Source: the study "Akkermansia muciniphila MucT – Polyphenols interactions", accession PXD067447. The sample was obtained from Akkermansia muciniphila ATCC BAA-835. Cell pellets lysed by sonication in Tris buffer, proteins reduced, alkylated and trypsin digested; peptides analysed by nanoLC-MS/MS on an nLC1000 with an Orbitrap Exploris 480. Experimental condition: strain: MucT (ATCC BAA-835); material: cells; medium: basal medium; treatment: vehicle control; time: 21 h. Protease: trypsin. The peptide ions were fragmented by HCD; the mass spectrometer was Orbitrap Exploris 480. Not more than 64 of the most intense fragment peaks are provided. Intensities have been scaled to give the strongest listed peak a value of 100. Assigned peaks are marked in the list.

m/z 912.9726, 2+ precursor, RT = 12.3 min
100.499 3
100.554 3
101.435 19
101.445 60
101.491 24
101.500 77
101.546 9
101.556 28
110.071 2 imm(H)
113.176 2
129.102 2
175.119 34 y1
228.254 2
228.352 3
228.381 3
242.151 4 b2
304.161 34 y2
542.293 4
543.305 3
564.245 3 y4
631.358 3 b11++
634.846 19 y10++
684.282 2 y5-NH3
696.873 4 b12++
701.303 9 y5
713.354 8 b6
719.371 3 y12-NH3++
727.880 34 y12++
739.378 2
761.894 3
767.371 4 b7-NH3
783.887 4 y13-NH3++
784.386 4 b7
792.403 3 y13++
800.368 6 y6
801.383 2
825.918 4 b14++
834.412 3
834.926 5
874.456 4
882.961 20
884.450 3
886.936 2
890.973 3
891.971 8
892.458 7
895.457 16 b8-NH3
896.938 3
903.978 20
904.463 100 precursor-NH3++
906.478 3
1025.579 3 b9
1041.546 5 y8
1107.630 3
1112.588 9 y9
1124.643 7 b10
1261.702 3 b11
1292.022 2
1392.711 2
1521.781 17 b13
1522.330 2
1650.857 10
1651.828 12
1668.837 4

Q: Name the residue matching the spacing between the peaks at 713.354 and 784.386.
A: A residue mass of 71.037, that of alanine (A), matches the observed gap of 71.032.

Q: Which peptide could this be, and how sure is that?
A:
  LQEGERAKLVHMEER: high, 99%

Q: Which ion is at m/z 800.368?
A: Ion y6 is the peak at m/z 800.368: the last 6 residues (VHMEER), charge 1+.